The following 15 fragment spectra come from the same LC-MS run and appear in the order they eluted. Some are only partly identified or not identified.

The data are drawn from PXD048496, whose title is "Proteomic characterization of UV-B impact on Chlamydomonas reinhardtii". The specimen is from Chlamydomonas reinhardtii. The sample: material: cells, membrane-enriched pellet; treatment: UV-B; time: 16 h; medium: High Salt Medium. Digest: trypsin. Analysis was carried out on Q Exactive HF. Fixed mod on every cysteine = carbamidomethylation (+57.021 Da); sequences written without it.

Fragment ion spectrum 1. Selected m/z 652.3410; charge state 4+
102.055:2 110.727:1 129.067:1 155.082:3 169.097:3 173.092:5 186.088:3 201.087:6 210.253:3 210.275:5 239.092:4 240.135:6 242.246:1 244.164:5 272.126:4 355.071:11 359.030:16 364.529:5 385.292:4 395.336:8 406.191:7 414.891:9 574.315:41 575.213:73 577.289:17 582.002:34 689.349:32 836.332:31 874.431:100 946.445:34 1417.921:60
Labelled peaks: 244.16: y2 | 574.32: y5 | 689.35: y6 | 874.43: y9 | 201.09: b2 | 272.13: b3 | 173.09: a2 | 186.09: internal-AGG | 240.14: internal-PAA | 102.06: immonium E
Candidates, best first:
1. AEATPAKAEAKPSVPAAAAGGADSDKPK (0.60)

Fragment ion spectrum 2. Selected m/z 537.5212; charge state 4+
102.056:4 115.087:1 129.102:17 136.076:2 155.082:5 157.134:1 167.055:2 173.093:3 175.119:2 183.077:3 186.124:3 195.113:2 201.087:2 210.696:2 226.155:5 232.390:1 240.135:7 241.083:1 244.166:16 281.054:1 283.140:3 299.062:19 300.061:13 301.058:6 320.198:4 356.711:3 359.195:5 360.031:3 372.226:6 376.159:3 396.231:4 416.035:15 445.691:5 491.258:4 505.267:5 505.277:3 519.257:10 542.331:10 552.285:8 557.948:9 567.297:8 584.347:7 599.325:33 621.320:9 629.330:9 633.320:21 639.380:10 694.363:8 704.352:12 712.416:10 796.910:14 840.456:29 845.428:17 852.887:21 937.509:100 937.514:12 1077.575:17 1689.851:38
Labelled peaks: 244.17: y2 | 372.23: y4 | 542.33: y6 | 639.38: y7 | 320.20: y7(2+) | 840.46: y10 | 937.51: y11 | 796.91: y17(2+) | 1689.85: y18 | 845.43: y18(2+) | 201.09: b2 | 129.10: y1-H2O | 226.16: y2-H2O | 183.08: b2-H2O | 102.06: a1 | 173.09: a2 | 155.08: internal-PG | 186.12: internal-GK | 195.11: internal-PP
Candidates, best first:
1. EAEKPPEEDGKPGSGPGLGAPK (0.90)
Modifications: none
Error: +0.7 ppm
Matched intensity: 49%
Cleavages seen: 9 of 21
Organism: Chlamydomonas reinhardtii
Order not fixed by the main ion series: E1-A2, E3-K4, P6-K11, G13-G15, G17-L18, G19-A20, P21-K22

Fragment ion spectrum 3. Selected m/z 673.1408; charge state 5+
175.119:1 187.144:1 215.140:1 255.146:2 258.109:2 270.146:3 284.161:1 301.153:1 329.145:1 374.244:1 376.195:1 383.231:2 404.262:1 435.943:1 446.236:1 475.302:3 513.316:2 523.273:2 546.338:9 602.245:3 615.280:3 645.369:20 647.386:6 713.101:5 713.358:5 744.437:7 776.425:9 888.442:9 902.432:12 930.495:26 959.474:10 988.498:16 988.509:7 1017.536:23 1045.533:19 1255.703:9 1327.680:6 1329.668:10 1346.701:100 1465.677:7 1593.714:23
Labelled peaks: 404.26: y3 | 475.30: y4 | 546.34: y5 | 647.39: y6 | 776.43: y7 | 446.24: y8(2+) | 988.51: y9 | 1045.53: y10 | 523.27: y10(2+) | 270.15: b3-H2O | 383.23: b4-H2O
Candidates, best first:
1. VSTLIGYGSPNKADSHDVHGAPLGPDETAATRK (0.90)
Modifications: none
Error: -0.7 ppm
Matched intensity: 17%
Cleavages seen: 8 of 32
Organism: Chlamydomonas reinhardtii
Order not fixed by the main ion series: V1-L23, T31-K33
Probable co-eluting peptide: AADASGEVGVLSGGR (2+, m/z 673.34): 175.12: y1 | 258.11: b3 | 329.15: b4 | 376.20: y4 | 602.25: b7 | 645.37: y7 | 744.44: y8 | 1017.54: y11

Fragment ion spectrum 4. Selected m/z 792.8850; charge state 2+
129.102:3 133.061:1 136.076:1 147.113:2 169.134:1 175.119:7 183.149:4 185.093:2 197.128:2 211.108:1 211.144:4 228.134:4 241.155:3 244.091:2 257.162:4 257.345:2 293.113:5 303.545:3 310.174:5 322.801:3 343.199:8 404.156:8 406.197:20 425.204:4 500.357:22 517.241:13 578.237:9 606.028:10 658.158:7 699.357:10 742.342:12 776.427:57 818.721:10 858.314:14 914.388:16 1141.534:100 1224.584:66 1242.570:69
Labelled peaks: 133.06: y1 | 343.20: y3 | 228.13: b2 | 699.36: b5 | 1141.53: b9 | 1242.57: b10 | 211.11: b2-NH3 | 183.15: internal-PI-CO | 211.14: internal-PI
Candidates, best first:
1. VQWERPTEDTPIN (0.90)
Modifications: none
Error: -1.6 ppm
Matched intensity: 39%
Cleavages seen: 5 of 12
Organism: Chlamydomonas reinhardtii
Order not fixed by the main ion series: V1-Q2, W3-R5, P6-D9, P11-I12

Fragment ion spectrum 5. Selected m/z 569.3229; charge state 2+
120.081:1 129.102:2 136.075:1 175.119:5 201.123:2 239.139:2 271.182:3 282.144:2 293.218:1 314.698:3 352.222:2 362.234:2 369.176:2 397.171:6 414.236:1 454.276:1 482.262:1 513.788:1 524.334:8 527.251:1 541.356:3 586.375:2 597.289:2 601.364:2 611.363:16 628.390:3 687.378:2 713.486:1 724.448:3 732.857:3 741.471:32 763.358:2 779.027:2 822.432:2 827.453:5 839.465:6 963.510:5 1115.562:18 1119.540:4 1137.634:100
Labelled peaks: 175.12: y1 | 541.36: y4 | 628.39: y5 | 314.70: y5(2+) | 741.47: y6 | 282.14: b3 | 397.17: b4 | 597.29: b6 | 482.26: b9(2+) | 524.33: y4-NH3 | 611.36: y5-NH3 | 724.45: y6-NH3 | 362.23: y6-H2O(2+) | 839.47: y7-NH3 | 369.18: a4 | 1137.63: p | 454.28: internal-SPLR
Candidates, best first:
1. [Gln->pyro-Glu]-QAVDISPLRR (0.99)
Modifications: cyclisation to pyroglutamate on the N-terminus
Error: +0.9 ppm
Matched intensity: 74%
Cleavages seen: 5 of 9
Organism: Chlamydomonas reinhardtii
Order not fixed by the main ion series: Q1-V3, P7-R9

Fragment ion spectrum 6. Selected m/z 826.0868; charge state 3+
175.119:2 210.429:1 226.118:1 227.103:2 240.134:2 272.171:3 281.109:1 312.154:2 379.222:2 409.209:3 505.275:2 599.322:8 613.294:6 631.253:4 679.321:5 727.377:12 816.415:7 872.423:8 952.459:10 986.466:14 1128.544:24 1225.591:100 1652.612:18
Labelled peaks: 175.12: y1 | 599.32: y5 | 872.42: y8 | 986.47: y9 | 1128.54: y11 | 1225.59: y12 | 613.29: b7 | 226.12: internal-PQ | 227.10: internal-PE | 240.13: internal-PAA
Candidates, best first:
1. VAAGADQLPEVTVPAANGSEPQQAR (0.90)
Modifications: none
Error: +1.3 ppm
Matched intensity: 71%
Cleavages seen: 7 of 24
Organism: Chlamydomonas reinhardtii
Order not fixed by the main ion series: V1-Q7, L8-V13, G18-E20, P21-A24

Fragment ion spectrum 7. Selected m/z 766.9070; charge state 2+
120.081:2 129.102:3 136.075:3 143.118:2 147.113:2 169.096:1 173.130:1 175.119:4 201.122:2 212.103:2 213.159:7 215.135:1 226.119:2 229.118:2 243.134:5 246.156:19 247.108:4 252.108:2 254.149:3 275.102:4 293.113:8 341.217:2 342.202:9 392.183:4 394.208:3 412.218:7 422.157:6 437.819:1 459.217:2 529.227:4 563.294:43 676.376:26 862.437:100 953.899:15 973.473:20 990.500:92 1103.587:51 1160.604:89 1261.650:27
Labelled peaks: 175.12: y1 | 563.29: y5 | 676.38: y6 | 862.44: y8 | 990.50: y9 | 1103.59: y10 | 1160.60: y11 | 1261.65: y12 | 394.21: y7-H2O(2+) | 973.47: y9-NH3 | 254.15: b3-H2O | 412.22: b5-H2O | 143.12: a2 | 169.10: internal-PA | 226.12: internal-PAG | 243.13: internal-EL | 136.08: immonium Y
Candidates, best first:
1. GLTTGLQGELPAGYR (0.99)
Modifications: none
Error: -0.0 ppm
Matched intensity: 82%
Cleavages seen: 8 of 14
Organism: Chlamydomonas reinhardtii
Order not fixed by the main ion series: G1-T3, G8-E9, P11-Y14

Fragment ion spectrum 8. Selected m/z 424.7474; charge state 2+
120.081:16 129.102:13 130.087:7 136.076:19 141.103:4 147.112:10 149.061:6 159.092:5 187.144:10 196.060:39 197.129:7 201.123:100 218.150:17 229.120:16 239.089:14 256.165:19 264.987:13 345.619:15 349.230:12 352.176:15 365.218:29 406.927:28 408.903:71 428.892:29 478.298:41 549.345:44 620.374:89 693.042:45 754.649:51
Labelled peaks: 147.11: y1 | 218.15: y2 | 365.22: y3 | 478.30: y4 | 549.35: y5 | 620.37: y6 | 229.12: b2 | 129.10: y1-H2O | 130.09: y1-NH3 | 201.12: a2 | 256.17: internal-LAA | 120.08: immonium F
Candidates, best first:
1. DLAAIFAK (0.99)
Modifications: none
Error: -0.1 ppm
Matched intensity: 51%
Cleavages seen: 6 of 7
Organism: Chlamydomonas reinhardtii
Order not fixed by the main ion series: D1-L2

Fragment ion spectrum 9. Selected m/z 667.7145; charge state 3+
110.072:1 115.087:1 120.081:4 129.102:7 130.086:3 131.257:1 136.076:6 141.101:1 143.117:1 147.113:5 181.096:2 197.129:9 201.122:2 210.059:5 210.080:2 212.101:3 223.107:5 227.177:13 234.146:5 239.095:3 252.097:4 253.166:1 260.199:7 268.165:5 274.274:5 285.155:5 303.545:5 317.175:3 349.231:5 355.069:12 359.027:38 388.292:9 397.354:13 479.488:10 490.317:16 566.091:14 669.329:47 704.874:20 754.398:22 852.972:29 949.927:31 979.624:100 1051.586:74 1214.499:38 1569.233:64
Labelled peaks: 147.11: y1 | 260.20: y2 | 388.29: y3 | 1051.59: y9 | 704.87: y12(2+) | 754.40: y13(2+) | 227.18: b2 | 129.10: y1-H2O | 130.09: y1-NH3 | 268.17: internal-APV | 136.08: immonium Y
Candidates, best first:
1. IIAPVVDEIAGEYKDKLK (0.90)
Modifications: none
Error: +1.1 ppm
Matched intensity: 26%
Cleavages seen: 7 of 17
Organism: Chlamydomonas reinhardtii
Order not fixed by the main ion series: A3-V5, D7-I9, A10-D15

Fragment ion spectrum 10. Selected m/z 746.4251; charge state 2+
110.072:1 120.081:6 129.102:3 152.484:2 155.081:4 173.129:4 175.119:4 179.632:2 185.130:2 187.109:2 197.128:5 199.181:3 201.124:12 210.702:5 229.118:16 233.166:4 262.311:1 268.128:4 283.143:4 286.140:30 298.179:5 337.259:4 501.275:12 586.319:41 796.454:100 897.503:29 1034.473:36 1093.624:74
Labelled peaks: 586.32: y5 | 796.45: y7 | 897.50: y8 | 1093.62: y10 | 229.12: b2 | 286.14: b3 | 129.10: y1-H2O | 268.13: b3-H2O | 201.12: a2 | 197.13: internal-PV
Candidates, best first:
1. DLGLPVTPLPDNLK (0.90)
Modifications: none
Error: +0.8 ppm
Matched intensity: 76%
Cleavages seen: 6 of 13
Order not fixed by the main ion series: D1-L2, P5-V6, P8-L9, P10-K14

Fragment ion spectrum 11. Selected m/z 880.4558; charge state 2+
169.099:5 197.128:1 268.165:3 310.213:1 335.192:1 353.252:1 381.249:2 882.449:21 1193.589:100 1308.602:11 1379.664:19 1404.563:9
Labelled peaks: 882.45: y7 | 1193.59: y10 | 1308.60: y11 | 1379.66: y12 | 169.10: b2 | 268.17: b3 | 381.25: b4 | 353.25: a4 | 197.13: internal-PV | 310.21: internal-PVL
Candidates, best first:
1. APVLADPVDFEQVGFR (0.90)
Modifications: none
Error: +1.7 ppm
Matched intensity: 94%
Cleavages seen: 6 of 15
Organism: Chlamydomonas reinhardtii
Order not fixed by the main ion series: A1-P2, P7-D9, F10-R16

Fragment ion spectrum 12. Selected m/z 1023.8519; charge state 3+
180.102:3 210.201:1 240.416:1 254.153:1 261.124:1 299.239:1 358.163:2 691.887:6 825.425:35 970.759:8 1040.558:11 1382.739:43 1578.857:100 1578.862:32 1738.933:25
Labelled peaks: 825.43: y7 | 1040.56: y9 | 1382.74: y13 | 691.89: y13(2+) | 1578.86: y15 | 261.12: b2
Candidates, best first:
1. LM[Oxidation]GSELSGNVVDLCPVGALTSKPYAFTAR (0.60)

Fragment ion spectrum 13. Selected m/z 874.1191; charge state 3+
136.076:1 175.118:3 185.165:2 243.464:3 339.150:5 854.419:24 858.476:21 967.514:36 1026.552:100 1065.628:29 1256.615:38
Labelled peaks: 175.12: y1 | 858.48: y7 | 1026.55: y9 | 1256.62: y11 | 854.42: b8 | 967.51: b9 | 185.17: a2
Candidates, best first:
1. LVDPETQALVLNADDPAAEQLLER (0.90)
Modifications: none
Error: -1.4 ppm
Matched intensity: 85%
Cleavages seen: 6 of 23
Organism: Chlamydomonas reinhardtii
Order not fixed by the main ion series: L1-A8, V10-A13, P16-A17, A18-E23

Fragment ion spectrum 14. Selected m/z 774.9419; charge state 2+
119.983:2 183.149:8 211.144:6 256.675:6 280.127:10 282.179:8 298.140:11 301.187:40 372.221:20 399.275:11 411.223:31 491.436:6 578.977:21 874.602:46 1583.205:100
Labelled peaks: 301.19: y3 | 372.22: y4 | 298.14: b3 | 411.22: b4 | 280.13: b3-H2O | 282.18: internal-PLA
Candidates, best first:
1. [Acetyl]-ASPLAQIAAQLAAPGK (0.90)
Modifications: acetylation on the N-terminus
Error: +1.4 ppm
Matched intensity: 37%
Cleavages seen: 4 of 15
Organism: Chlamydomonas reinhardtii
Order not fixed by the main ion series: A1-P3, A5-A12, P14-K16

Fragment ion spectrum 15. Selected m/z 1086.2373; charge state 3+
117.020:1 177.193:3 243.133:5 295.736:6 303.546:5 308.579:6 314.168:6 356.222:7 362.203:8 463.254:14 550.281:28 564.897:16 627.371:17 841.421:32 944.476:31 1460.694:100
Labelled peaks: 362.20: y4 | 463.25: y5 | 550.28: y6 | 841.42: y8 | 1460.69: y13 | 243.13: b2 | 356.22: b3 | 627.37: b6
Candidates, best first:
1. ELLVTAPGLGQYISGAILFEETLYQSTASGK (0.90)
Modifications: none
Error: -0.4 ppm
Matched intensity: 74%
Cleavages seen: 8 of 30
Organism: Chlamydomonas reinhardtii
Order not fixed by the main ion series: E1-L2, V4-A6, P7-L18, F19-L23, Y24-Q25, A28-K31